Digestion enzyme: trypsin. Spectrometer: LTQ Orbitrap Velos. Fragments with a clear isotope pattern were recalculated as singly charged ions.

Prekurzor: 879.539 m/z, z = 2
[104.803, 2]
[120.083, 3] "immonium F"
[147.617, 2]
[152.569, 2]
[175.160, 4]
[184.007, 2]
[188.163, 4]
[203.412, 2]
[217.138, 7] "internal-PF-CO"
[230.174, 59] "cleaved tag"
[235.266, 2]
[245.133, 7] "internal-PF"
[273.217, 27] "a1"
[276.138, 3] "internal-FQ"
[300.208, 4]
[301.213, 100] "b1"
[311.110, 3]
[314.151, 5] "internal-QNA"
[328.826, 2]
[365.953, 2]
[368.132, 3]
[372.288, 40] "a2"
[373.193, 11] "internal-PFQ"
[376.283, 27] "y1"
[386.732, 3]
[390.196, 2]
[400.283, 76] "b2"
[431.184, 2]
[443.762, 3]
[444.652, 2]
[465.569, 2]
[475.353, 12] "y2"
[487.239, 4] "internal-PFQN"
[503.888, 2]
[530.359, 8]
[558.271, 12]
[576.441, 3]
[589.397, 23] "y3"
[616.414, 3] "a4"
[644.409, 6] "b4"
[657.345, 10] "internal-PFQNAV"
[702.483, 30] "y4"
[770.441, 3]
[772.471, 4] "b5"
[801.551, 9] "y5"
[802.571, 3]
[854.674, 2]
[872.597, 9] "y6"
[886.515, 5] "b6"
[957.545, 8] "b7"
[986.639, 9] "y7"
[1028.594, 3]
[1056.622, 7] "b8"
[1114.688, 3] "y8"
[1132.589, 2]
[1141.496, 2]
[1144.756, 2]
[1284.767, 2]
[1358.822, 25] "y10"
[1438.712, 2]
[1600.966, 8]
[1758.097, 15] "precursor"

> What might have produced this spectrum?
[+229.1629]-AVPFQNAVLNVK[+229.1629], probability 0.99